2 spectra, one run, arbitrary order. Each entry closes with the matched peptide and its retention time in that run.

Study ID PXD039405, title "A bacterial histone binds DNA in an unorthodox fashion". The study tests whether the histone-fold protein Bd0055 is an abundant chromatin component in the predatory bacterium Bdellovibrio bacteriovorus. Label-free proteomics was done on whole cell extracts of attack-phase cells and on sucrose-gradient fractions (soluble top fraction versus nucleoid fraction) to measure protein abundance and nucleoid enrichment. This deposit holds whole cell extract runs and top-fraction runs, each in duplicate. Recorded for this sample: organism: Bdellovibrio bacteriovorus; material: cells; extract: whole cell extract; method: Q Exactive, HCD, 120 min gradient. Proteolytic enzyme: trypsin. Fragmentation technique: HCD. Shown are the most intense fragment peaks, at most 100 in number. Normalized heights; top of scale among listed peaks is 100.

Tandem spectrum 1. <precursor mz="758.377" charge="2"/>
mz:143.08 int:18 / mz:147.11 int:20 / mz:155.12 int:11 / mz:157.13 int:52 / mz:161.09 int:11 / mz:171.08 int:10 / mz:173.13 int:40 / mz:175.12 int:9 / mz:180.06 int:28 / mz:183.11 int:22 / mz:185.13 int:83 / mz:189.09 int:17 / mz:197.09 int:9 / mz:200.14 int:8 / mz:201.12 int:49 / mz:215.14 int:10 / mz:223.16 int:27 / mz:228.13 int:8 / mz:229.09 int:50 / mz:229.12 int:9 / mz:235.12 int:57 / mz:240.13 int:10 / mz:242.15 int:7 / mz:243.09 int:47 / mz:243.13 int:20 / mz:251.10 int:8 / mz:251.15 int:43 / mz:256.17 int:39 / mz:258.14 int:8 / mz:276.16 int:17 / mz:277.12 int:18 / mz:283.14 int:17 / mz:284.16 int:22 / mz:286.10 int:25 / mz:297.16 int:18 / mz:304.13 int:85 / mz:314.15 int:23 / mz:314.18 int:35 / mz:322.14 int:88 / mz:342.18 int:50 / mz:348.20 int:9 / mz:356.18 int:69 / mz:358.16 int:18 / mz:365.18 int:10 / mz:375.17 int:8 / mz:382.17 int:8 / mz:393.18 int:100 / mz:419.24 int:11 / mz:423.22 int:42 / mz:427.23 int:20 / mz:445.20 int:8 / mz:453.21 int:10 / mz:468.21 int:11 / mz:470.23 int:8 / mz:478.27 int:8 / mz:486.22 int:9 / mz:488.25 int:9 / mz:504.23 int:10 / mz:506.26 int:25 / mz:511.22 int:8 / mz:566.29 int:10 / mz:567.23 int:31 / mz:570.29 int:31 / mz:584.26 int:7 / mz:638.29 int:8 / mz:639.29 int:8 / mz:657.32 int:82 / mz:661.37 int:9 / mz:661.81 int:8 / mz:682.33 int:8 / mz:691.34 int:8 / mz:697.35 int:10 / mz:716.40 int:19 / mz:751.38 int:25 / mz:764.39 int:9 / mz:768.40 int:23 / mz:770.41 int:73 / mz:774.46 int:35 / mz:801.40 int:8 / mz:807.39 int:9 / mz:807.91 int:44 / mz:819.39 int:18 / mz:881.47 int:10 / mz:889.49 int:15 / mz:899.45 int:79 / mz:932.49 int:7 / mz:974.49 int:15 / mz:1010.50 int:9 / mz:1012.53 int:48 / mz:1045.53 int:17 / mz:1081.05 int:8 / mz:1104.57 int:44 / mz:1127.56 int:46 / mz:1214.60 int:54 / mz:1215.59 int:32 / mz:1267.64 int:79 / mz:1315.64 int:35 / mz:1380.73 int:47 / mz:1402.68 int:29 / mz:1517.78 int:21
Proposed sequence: LSTSDLEISFFEK, probability 90%
Ion assignments: 147.11 [y1] | 276.16 [y2] | 423.22 [y3] | 570.29 [y4] | 657.32 [y5] | 770.41 [y6] | 899.45 [y7] | 1012.53 [y8] | 1127.56 [y9] | 1214.60 [y10] | 1315.64 [y11] | 1402.68 [y12] | 201.12 [b2] | 504.23 [b5] | 258.14 [y2-H2O] | 183.11 [b2-H2O] | 284.16 [b3-H2O] | 486.22 [b5-H2O] | 173.13 [a2] | 358.16 [internal DLE] | 382.17 [internal SFF] | 511.22 [internal SFFE]
Eluted at 128.1 min

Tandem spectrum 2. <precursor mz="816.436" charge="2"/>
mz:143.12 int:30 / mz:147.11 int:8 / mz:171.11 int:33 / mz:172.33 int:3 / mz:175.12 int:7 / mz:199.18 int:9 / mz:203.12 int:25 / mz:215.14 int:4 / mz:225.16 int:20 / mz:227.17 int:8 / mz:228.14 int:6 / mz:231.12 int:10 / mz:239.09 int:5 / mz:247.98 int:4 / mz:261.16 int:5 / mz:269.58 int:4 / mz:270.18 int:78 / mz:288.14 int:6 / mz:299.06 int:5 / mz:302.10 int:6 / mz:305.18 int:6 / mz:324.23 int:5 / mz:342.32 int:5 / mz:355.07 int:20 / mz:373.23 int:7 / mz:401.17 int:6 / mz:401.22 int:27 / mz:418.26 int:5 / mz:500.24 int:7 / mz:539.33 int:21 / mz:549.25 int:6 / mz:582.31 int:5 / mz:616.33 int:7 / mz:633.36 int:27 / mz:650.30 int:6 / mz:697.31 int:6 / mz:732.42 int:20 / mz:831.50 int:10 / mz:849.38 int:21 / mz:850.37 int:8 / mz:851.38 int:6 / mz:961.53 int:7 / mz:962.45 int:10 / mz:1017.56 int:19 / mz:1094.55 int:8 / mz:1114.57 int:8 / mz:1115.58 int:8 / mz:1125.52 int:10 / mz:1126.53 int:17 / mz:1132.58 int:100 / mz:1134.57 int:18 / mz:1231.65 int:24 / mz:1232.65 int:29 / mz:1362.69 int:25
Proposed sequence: GLVMVN(+0.98)GEVVSQLGTK, probability 99%
Ion assignments: 147.11 [y1] | 305.18 [y3] | 418.26 [y4] | 633.36 [y6] | 732.42 [y7] | 831.50 [y8] | 1017.56 [y10] | 1132.58 [y11] | 1231.65 [y12] | 616.33 [y12^2+] | 1362.69 [y13] | 171.11 [b2] | 270.18 [b3] | 401.22 [b4] | 1114.57 [y11-H2O] | 143.12 [a2] | 373.23 [a4] | 203.12 [internal VM-CO] | 231.12 [internal VM] | 302.10 [internal N(+0.98)GE] | 1115.58 [y11-H2O isotope] | 1232.65 [y12 isotope]
Eluted at 116.3 min